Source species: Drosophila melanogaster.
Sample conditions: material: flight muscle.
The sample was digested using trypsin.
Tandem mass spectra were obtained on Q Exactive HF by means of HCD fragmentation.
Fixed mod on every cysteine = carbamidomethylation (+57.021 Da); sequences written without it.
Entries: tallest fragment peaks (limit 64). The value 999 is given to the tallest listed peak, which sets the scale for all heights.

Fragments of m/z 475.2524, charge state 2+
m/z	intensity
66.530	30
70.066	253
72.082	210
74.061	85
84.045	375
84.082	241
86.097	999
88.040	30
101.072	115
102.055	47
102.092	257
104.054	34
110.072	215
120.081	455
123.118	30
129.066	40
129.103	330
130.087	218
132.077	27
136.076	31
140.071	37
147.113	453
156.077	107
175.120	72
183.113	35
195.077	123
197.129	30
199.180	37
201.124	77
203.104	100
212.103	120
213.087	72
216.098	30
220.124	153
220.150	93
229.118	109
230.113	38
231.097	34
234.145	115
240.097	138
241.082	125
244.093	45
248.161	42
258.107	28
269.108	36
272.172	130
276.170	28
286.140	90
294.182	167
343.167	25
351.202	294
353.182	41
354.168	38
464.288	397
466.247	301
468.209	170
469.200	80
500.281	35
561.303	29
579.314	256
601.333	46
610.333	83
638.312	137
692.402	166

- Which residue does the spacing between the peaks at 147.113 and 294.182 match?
  Measured gap 147.069 versus residue mass 147.068: a match to phenylalanine (F).

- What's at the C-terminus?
  K, lysine.

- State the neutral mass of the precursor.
  The value is 948.490 Da, the product of (m/z − 1.00728) and 2.

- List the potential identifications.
  QELDLGFK
ID confidence: secure, 99%

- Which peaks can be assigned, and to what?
  147.113 -> y1 | 294.182 -> y2 | 351.202 -> y3 | 464.288 -> y4 | 579.314 -> y5 | 692.402 -> y6 | 258.107 -> b2 | 129.103 -> y1-H2O | 130.087 -> y1-NH3 | 276.170 -> y2-H2O | 561.303 -> y5-H2O | 240.097 -> b2-H2O | 241.082 -> b2-NH3 | 353.182 -> b3-H2O | 354.168 -> b3-NH3 | 468.209 -> b4-H2O | 469.200 -> b4-NH3 | 638.312 -> b6-H2O | 101.072 -> a1 | 230.113 -> a2 | 466.247 -> prec-H2O²⁺ | 201.124 -> LD-CO internal | 229.118 -> LD internal | 286.140 -> DLG internal | 84.045 -> immonium E-H2O | 84.082 -> immonium K-NH3 | 86.097 -> immonium L/I | 88.040 -> immonium D | 102.055 -> immonium E | 120.081 -> immonium F

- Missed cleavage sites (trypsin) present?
  None.

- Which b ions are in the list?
  b2.

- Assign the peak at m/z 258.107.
  The ion observed at m/z 258.107 is b2. It represents the first 2 residues (QE), charge 1+.

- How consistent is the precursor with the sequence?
  theoretical_mz=475.2531; error=-1.5 ppm.